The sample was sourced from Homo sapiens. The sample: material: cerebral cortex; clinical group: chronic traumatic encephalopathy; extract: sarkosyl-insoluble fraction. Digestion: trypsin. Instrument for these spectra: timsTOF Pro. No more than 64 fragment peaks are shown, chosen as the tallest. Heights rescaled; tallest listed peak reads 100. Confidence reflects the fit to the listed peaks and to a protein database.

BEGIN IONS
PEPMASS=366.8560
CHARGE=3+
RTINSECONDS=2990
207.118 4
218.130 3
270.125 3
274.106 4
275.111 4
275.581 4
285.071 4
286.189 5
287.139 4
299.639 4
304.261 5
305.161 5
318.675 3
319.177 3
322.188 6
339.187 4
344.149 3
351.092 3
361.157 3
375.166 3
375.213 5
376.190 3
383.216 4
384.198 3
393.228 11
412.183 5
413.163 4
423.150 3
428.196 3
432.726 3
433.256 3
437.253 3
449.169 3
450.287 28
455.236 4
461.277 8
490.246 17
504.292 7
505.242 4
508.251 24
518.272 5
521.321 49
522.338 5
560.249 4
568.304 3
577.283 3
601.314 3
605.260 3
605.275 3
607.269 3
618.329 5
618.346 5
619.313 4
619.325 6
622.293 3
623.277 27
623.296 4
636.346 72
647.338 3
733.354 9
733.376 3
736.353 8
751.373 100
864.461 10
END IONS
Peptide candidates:
1) SFLDDAFRK, probability 0.99
Modified residues: none
Chemical formula: C50H75N13O15
Mass error: -4.0 ppm
Share of listed intensity explained: 56%
Bond coverage: 5 of 8
Organism: Homo sapiens
Observed mass: 1097.546 Da
Labelled peaks:
m/z 286.189: y2-17
m/z 318.675: y5^2
m/z 375.213: internal AFR
m/z 376.190: y6^2
m/z 432.726: y7^2
m/z 433.256: y3-17
m/z 449.169: internal DDAF
m/z 450.287: y3
m/z 504.292: y4-17
m/z 521.321: y4
m/z 618.329: y5-18
m/z 619.325: y5-17
m/z 636.346: y5
m/z 733.354: y6-18
m/z 751.373: y6
m/z 864.461: y7